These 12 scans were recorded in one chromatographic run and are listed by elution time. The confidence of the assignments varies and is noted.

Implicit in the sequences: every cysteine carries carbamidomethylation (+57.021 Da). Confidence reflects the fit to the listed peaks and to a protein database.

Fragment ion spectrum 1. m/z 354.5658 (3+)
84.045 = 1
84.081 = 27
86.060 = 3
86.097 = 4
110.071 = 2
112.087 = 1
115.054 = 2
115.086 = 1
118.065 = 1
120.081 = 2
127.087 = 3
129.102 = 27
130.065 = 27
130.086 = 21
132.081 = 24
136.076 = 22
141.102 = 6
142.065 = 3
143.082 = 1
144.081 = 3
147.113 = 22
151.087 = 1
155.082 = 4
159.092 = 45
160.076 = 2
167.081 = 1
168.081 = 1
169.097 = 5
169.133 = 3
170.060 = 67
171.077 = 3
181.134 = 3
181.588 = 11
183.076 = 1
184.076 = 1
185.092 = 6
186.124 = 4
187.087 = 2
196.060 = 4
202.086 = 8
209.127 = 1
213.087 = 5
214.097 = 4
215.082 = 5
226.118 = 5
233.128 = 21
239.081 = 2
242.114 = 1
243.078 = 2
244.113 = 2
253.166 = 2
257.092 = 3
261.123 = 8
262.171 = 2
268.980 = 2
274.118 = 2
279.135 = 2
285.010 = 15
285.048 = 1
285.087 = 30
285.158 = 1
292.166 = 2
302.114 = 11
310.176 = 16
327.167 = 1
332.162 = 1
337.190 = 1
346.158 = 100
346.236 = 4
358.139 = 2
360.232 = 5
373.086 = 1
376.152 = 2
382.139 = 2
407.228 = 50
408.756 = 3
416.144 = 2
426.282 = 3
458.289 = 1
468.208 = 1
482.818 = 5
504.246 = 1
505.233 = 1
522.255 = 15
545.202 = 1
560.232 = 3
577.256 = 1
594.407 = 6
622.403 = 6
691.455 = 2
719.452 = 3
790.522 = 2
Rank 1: PGVIRPVPVK, probability 60%
Peak labels:
84.08	K-NH3 immonium
86.10	L/I immonium
112.09	R-NH3 immonium
127.09	a2
129.10	y1-H2O
130.09	y1-NH3
147.11	y1
155.08	b2
253.17	b5-H2O^2
262.17	b5^2
360.23	b7^2
408.76	b8^2
458.29	b9^2
482.82	y9^2
719.45	b7

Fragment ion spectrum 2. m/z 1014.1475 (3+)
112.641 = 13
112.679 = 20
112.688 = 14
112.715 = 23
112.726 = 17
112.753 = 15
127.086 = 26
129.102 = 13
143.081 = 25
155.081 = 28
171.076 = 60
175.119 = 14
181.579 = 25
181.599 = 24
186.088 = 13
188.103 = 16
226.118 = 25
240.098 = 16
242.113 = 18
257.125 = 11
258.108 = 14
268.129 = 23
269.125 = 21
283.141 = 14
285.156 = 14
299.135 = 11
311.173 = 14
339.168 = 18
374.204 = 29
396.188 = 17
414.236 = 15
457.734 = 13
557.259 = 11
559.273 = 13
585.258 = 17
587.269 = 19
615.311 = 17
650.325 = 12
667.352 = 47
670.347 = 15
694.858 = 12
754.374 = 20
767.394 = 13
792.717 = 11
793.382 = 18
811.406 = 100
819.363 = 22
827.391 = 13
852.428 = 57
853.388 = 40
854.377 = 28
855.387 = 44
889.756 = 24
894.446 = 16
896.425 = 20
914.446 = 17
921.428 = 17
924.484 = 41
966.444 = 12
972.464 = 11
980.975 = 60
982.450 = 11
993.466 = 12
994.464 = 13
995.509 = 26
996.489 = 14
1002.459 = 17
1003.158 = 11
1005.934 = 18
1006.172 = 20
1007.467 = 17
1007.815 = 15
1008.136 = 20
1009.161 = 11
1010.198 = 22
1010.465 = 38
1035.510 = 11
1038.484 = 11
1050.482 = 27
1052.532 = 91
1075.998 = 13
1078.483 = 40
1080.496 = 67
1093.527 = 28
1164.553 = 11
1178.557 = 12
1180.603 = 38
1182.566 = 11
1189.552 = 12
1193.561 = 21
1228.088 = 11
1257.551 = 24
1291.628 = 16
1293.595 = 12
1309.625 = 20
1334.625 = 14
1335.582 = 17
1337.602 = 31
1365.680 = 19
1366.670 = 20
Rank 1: GH[+15.9949]RGFP[+15.9949]GNPGAP[+15.9949]GSP[+15.9949]GPAGQQGAIGSP[+15.9949]GPAGPR, probability 30%
Peak labels:
175.12	y1
226.12	internal PGA
240.10	internal P[+15.9949]GS-H2O
242.11	internal GAP[+15.9949]
257.13	internal AGQ
258.11	internal P[+15.9949]GS
268.13	internal P[+15.9949]GP
269.13	internal GNP
283.14	internal GPAG
299.14	internal GAP[+15.9949]G
339.17	internal PGAP[+15.9949]
396.19	internal PGAP[+15.9949]G
650.33	y7-NH3
667.35	y7
754.37	y8
767.39	y17^2
793.38	y9-H2O
811.41	y9
827.39	a8
852.43	y19^2
855.39	b8
924.48	y10
972.46	y22-NH3^2
980.98	y22^2
995.51	y11
1008.14	p-H2O^3
1035.51	y12-NH3
1050.48	b23-NH3^2
1052.53	y12
1080.50	b11
1093.53	y25^2
1178.56	b26-H2O^2
1180.60	y13
1193.56	b12
1291.63	y14-NH3
1337.60	b14
1365.68	y15

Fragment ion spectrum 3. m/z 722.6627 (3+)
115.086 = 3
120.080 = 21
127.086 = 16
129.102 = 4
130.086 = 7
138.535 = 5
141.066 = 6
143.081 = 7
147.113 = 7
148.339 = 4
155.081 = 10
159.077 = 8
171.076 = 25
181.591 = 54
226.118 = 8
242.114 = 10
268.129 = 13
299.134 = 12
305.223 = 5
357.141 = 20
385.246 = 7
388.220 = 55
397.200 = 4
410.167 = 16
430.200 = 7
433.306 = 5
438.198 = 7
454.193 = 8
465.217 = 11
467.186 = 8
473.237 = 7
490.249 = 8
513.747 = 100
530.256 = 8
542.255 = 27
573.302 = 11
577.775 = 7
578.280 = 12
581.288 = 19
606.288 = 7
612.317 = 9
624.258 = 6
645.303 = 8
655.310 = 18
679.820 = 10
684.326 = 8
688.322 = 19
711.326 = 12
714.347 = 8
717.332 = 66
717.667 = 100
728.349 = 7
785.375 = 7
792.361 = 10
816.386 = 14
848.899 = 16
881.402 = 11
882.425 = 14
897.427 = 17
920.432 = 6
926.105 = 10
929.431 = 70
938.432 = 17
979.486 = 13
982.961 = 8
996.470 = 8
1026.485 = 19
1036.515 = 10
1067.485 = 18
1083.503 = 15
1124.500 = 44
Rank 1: GEP[+15.9949]GPP[+15.9949]GP[+15.9949]AGFAGPP[+15.9949]GADGQP[+15.9949]GAK, probability 45%; else GEP[+15.9949]GP[+15.9949]P[+15.9949]GPAGFAGPP[+15.9949]GADGQP[+15.9949]GAK, probability 20%; else GEP[+15.9949]GP[+15.9949]PGP[+15.9949]AGFAGPP[+15.9949]GADGQP[+15.9949]GAK, probability 5%
Peak labels under the best match:
120.08	F immonium
129.10	y1-H2O
130.09	y1-NH3
147.11	y1
159.08	a2
226.12	internal AGP
242.11	internal GP[+15.9949]A
268.13	internal P[+15.9949]GP
299.13	internal GQP[+15.9949]
357.14	b4
388.22	y4
438.20	internal P[+15.9949]GPP[+15.9949]G
454.19	b5
465.22	y10^2
513.75	y11^2
542.26	y12^2
573.30	y6
577.78	y13^2
624.26	b7
679.82	y15^2
688.32	y7
816.39	y9
929.43	y10
1026.49	y11
1083.50	y12

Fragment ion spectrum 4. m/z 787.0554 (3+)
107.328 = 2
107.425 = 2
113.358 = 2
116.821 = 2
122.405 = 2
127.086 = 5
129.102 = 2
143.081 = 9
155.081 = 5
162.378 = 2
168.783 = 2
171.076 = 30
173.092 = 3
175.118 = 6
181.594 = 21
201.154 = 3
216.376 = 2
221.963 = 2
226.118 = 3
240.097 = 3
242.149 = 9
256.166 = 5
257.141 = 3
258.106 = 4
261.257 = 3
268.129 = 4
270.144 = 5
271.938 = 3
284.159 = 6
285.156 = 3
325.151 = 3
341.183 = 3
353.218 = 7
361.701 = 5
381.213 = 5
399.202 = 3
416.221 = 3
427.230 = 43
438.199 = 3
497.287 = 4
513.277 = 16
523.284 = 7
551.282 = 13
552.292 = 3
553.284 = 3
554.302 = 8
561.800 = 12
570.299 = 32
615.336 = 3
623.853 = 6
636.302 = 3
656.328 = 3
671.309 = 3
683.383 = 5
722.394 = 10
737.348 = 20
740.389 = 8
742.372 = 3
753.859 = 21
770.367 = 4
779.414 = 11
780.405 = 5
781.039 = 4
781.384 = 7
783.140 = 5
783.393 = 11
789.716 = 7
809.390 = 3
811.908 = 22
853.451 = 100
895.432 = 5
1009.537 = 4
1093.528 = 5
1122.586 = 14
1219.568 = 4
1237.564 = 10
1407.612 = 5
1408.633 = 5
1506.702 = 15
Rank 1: GEP[+15.9949]GPP[+15.9949]GLP[+15.9949]GSVGSP[+15.9949]GVP[+15.9949]GIGPP[+15.9949]GAR, probability 35%
Peak labels:
127.09	internal GP-CO
143.08	internal P[+15.9949]G-CO
155.08	internal GP
171.08	internal P[+15.9949]G
175.12	y1
240.10	internal P[+15.9949]GS-H2O
257.14	y5^2
258.11	internal P[+15.9949]GS
268.13	internal P[+15.9949]GP
270.14	internal P[+15.9949]GV
284.16	internal P[+15.9949]GL
325.15	internal GPP[+15.9949]G
341.18	internal GLP[+15.9949]G
381.21	internal PP[+15.9949]GL
399.20	y4-NH3
416.22	y4
427.23	y9^2
438.20	internal P[+15.9949]GPP[+15.9949]G
513.28	y5
551.28	internal P[+15.9949]GPP[+15.9949]GL
553.28	y12-NH3^2
561.80	y12^2
570.30	y6
683.38	y7
737.35	b8
781.38	p-NH3^3
811.91	y18^2
853.45	y9
1009.54	y11
1093.53	b12
1122.59	y12
1219.57	b14-H2O
1237.56	b14
1506.70	b17

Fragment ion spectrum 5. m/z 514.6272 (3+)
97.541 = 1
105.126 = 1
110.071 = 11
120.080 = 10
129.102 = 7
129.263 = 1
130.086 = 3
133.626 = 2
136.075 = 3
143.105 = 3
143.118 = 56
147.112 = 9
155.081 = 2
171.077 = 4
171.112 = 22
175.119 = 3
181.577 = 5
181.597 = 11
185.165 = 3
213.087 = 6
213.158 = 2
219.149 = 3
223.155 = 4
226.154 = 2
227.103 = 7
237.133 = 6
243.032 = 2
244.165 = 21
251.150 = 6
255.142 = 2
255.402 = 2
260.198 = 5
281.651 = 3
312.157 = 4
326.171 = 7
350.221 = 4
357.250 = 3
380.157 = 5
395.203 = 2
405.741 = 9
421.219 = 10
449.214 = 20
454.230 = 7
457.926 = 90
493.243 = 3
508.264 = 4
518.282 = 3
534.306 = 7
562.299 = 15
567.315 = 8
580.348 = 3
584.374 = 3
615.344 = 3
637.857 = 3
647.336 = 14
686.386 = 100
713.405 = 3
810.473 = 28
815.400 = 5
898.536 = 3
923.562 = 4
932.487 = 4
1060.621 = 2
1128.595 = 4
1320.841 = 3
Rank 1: AVPDVHLPEVQLPK, probability 99%
Protein: Periaxin (PRX, Q9BXM0); Stretches of unproven order: A1-V2, V10-Q11
Peak labels:
110.07	H immonium
129.10	y1-H2O
130.09	y1-NH3
143.12	a2
147.11	y1
171.11	b2
213.09	internal PD
223.16	internal HL-CO
226.15	y2-H2O
227.10	internal PE
237.13	internal VH
244.17	y2
251.15	internal HL
312.16	internal VPD
326.17	internal PEV
350.22	internal VHL
357.25	y3
405.74	y7^2
449.21	internal PDVH
454.23	internal PEVQ
457.93	y12^3
562.30	internal PDVHL
567.32	internal PEVQL
580.35	y10^2
584.37	y5
637.86	y11^2
686.39	y12^2
713.41	y6
810.47	y7
923.56	y8
1060.62	y9

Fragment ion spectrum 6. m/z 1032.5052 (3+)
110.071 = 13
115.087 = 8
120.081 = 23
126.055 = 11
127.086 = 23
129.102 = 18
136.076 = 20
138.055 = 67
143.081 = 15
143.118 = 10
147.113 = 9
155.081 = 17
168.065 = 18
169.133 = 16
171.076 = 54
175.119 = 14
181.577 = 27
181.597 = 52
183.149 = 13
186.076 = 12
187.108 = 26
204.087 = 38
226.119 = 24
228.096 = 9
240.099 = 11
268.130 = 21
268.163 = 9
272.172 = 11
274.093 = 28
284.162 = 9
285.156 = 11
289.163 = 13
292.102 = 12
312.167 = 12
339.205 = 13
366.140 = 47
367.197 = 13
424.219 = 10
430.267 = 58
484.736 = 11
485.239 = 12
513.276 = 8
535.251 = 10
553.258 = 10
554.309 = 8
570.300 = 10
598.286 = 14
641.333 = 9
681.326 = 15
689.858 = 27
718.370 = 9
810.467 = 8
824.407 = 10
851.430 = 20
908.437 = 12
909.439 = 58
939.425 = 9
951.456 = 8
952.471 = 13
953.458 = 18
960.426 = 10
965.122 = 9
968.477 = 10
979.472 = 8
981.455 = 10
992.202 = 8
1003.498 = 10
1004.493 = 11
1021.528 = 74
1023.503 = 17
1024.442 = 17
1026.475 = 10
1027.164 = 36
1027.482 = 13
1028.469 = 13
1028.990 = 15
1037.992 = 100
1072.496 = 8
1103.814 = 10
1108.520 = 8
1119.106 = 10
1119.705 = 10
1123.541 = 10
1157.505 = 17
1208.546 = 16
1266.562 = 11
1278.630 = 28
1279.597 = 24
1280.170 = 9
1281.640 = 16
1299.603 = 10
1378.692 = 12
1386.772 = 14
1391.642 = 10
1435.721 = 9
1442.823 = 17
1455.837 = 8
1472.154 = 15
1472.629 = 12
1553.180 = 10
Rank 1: GIP[+15.9949]GPVGEQGLP[+15.9949]GSP[+15.9949]GPDGPP[+15.9949]GPM[+15.9949]GP[+15.9949]PGLP[+15.9949]GLK, probability 20%; else GIPGP[+15.9949]VGEQGLP[+15.9949]GSP[+15.9949]GPDGPP[+15.9949]GPM[+15.9949]GPP[+15.9949]GLP[+15.9949]GLK, probability 15%
Peak labels under the best match:
129.10	y1-H2O
143.12	a2
147.11	y1
268.13	internal P[+15.9949]GP
268.16	internal PGL
284.16	b3
367.20	internal P[+15.9949]GPV
424.22	internal P[+15.9949]GPVG
430.27	y4
553.26	internal P[+15.9949]GPVGE
641.33	y13^2
689.86	y14^2
718.37	y15^2
810.47	y8
824.41	y17^2
851.43	b9
908.44	b10
909.44	y19^2
981.46	y21^2
1004.49	b11-NH3
1021.53	b11
1028.99	y22-H2O^2
1037.99	y22^2
1278.63	b14
1281.64	y13
1378.69	y14
1435.72	y15

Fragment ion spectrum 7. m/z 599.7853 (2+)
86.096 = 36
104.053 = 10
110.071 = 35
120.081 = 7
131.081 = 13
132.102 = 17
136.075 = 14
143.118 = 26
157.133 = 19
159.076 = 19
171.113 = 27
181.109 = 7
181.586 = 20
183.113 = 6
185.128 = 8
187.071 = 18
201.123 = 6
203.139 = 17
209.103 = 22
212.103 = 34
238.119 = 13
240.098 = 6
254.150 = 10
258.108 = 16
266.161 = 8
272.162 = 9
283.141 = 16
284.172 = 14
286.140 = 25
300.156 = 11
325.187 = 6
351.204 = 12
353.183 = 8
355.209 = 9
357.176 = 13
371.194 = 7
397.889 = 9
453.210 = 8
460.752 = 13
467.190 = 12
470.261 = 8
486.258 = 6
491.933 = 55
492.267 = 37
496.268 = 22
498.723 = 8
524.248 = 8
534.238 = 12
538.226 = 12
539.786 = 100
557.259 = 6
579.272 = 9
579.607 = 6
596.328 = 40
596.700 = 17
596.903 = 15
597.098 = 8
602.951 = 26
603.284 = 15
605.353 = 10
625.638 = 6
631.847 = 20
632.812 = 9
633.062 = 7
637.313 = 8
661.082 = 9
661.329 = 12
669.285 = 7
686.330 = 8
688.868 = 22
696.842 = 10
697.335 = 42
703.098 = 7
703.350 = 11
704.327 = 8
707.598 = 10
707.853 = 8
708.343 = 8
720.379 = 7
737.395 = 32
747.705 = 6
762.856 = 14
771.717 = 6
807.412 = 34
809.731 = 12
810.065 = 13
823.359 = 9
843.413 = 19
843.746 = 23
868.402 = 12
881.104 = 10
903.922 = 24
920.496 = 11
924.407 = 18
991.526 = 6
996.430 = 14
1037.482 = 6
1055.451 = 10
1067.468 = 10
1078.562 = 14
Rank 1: EQLGEFYEAL, probability 80%
Peak labels:
86.10	L/I immonium
120.08	F immonium
132.10	y1
136.08	Y immonium
185.13	y2-H2O
203.14	y2
240.10	b2-H2O
258.11	b2
353.18	b3-H2O
371.19	b3
557.26	b5
704.33	b6
996.43	b8
1067.47	b9

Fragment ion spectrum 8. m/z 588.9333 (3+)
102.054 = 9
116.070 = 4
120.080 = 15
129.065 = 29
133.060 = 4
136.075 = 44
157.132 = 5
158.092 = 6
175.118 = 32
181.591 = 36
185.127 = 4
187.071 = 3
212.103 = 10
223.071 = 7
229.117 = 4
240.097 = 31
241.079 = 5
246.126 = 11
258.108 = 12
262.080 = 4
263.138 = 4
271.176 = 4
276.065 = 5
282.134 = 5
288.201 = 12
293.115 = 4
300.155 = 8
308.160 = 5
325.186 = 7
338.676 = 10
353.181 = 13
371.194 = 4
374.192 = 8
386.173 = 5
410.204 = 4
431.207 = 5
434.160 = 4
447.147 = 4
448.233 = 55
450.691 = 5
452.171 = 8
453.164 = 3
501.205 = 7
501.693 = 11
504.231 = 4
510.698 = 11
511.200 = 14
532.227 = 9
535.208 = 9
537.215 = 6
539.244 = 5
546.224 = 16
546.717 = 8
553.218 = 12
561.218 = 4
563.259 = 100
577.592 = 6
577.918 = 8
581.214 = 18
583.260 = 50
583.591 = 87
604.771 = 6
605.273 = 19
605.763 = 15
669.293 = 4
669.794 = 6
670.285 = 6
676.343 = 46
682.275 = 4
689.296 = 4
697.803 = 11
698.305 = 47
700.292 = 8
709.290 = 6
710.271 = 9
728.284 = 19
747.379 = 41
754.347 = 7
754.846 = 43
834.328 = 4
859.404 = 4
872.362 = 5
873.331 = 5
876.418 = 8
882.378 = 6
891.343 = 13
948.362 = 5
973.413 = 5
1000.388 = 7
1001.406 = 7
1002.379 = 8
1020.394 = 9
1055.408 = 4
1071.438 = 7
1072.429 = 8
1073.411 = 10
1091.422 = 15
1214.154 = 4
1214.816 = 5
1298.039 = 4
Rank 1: EQLGEFYEALDCLR, carrying a sodium ion in place of a proton (+21.982 Da) at an undetermined site, probability 90%
Protein: Alpha-1-acid glycoprotein 1 (ORM1, P02763); Position in protein: 154-167
Peak labels:
102.05	a1
120.08	F immonium
136.08	Y immonium
157.13	internal AL-CO
158.09	y1-NH3
175.12	y1
185.13	internal AL
229.12	internal LD
240.10	b2-H2O
241.08	b2-NH3
258.11	b2
271.18	y2-NH3
276.07	internal DC
282.13	y4^2
288.20	y2
293.12	internal YE
300.16	internal ALD
338.68	y5^2
353.18	b3-H2O
371.19	b3
374.19	y6^2
410.20	b4-H2O
431.21	y3-NH3
448.23	y3
561.22	b5-H2O
563.26	y4
583.26	p-NH3^3
583.59	p-NH3^3 13C
669.29	y10^2
669.79	y10^2 13C
676.34	y5
689.30	y11-NH3^2
697.80	y11^2
747.38	y6
754.35	y12^2
859.40	y7-NH3
876.42	y7
1000.39	b8-H2O
1071.44	b9-H2O
1072.43	b9-NH3

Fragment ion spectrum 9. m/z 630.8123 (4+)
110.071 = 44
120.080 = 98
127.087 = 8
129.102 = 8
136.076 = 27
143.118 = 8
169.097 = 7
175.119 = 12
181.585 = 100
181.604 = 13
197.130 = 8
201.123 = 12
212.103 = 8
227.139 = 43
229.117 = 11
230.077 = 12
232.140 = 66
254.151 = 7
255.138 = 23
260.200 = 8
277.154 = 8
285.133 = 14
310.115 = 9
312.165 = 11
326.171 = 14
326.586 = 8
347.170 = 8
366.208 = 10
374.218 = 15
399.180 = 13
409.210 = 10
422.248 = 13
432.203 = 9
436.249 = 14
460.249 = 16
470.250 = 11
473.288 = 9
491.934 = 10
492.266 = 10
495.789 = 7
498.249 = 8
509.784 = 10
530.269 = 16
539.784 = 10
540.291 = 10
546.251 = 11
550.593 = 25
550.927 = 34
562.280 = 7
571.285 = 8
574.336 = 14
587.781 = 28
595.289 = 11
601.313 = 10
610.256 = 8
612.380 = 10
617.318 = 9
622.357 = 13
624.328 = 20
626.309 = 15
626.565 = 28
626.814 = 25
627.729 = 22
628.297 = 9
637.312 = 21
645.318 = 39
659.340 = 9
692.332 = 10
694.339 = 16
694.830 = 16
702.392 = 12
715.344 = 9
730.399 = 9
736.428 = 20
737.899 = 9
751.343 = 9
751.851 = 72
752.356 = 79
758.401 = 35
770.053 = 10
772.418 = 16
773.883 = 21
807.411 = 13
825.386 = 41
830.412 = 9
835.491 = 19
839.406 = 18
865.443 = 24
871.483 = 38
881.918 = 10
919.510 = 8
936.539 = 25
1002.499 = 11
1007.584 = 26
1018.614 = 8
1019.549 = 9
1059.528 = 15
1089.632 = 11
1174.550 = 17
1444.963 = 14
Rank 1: VNFHFILFNN[+0.9840]VDGHLYELDGR, probability 60%; else VNFHFILFN[+0.9840]NVDGHLYELDGR, probability 35%
Protein: Ubiquitin carboxyl-terminal hydrolase isozyme L1 (UCHL1, P09936); Position in protein: 158-178
Peak labels under the best match:
110.07	H immonium
120.08	F immonium
136.08	Y immonium
175.12	y1
201.12	internal LD-CO
229.12	internal LD
230.08	internal NN[+0.9840]
232.14	y2
277.15	internal LY
285.13	internal FH
310.12	internal DGH
347.17	y3
399.18	internal NFH
432.20	internal FHF
436.25	b7^2
460.25	y4
470.25	a4
498.25	b4
509.78	b8^2
530.27	y9^2
546.25	internal NFHF
550.59	y14^3
550.93	y14^3 13C
571.29	y5-H2O
587.78	y10^2
617.32	a5
626.31	p-H2O^4
626.57	p-NH3^4
626.81	p-NH3^4 13C
628.30	b5-NH3
637.31	y11^2
645.32	b5
694.83	y12^2
751.85	y13^2
752.36	y6
758.40	b6
825.39	y14^2
865.44	y7
871.48	b7
881.92	y15^2
1002.50	y8
1059.53	y9
1174.55	y10

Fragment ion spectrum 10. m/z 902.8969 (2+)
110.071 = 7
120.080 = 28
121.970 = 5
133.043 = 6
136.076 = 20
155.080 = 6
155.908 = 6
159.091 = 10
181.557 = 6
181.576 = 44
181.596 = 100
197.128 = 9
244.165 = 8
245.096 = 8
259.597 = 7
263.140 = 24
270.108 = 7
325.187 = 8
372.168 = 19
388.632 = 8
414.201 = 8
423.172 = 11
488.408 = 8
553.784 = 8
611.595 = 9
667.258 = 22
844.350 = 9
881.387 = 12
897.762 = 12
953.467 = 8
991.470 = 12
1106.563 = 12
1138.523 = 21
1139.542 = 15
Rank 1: SHFFPFDLFPM[+15.9949]CPF, probability 60%; else SHFFPFDLFP[+15.9949]MCPF, probability 25%
Protein: Asporin (ASPN, Q9BXN1); Position in protein: 64-77
Peak labels under the best match:
110.07	H immonium
120.08	F immonium
133.04	C(cam) immonium
263.14	y2
372.17	b3
423.17	y3
667.26	y5
991.47	b8
1138.52	b9

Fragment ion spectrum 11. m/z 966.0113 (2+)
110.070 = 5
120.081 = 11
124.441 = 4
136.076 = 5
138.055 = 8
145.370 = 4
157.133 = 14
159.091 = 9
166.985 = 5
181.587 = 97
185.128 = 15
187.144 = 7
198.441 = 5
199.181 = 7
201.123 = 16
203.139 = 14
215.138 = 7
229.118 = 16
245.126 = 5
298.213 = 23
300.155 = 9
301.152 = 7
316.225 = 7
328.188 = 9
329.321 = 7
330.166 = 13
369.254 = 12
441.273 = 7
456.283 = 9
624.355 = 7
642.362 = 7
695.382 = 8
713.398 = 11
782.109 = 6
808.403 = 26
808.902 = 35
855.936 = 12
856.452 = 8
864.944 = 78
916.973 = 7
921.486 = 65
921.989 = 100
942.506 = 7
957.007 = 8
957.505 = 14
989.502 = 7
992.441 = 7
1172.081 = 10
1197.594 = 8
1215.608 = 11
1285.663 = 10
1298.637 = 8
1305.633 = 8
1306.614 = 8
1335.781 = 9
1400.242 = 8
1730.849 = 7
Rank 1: ALLASWATQDSATLDALLA, probability 99%
Protein: Tumor necrosis factor receptor superfamily member 16 (NGFR, P08138); Position in protein: 385-403; Stretches of unproven order: A1-L2, T8-Q9, D10-A12, T13-A16, L18-A19
Peak labels:
157.13	a2
159.09	W immonium
185.13	b2
203.14	y2
298.21	b3
300.16	internal LDA
301.15	internal ATQ
316.23	y3
330.17	internal TLD
369.25	b4
456.28	b5
624.36	b6-H2O
642.36	b6
695.38	b7-H2O
713.40	b7
942.51	b9
957.01	p-H2O^2
957.51	p-NH3^2
989.50	y10
1197.59	b12-H2O
1215.61	b12
1298.64	b13-H2O

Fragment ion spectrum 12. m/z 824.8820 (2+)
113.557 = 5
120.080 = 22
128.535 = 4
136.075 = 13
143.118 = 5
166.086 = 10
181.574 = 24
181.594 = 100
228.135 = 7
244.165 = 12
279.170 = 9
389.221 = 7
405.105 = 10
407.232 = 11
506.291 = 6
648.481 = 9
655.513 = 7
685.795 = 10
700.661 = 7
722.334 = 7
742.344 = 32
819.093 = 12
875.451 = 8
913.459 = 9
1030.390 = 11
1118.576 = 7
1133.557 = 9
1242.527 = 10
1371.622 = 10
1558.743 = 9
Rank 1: ICEDFDSYLVQIF, probability 90%
Protein: Collagen alpha-1(XXVIII) chain (COL28A1, Q2UY09); Position in protein: 980-992; Stretches of unproven order: I1-Y8
Peak labels:
120.08	F immonium
136.08	Y immonium
166.09	y1
279.17	y2
389.22	y3-H2O
405.11	internal CED
407.23	y3
506.29	y4
1030.39	b8
1242.53	b10

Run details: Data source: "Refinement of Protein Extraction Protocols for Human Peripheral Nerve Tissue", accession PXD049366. The sample was obtained from Homo sapiens. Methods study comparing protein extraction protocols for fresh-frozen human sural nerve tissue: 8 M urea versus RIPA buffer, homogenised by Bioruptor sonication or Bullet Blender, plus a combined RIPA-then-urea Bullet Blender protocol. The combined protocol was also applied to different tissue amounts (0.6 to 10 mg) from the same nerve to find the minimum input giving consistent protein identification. The protein sample was treated with trypsin for digestion. The peptide ions were fragmented by HCD; the mass spectrometer was Orbitrap Eclipse.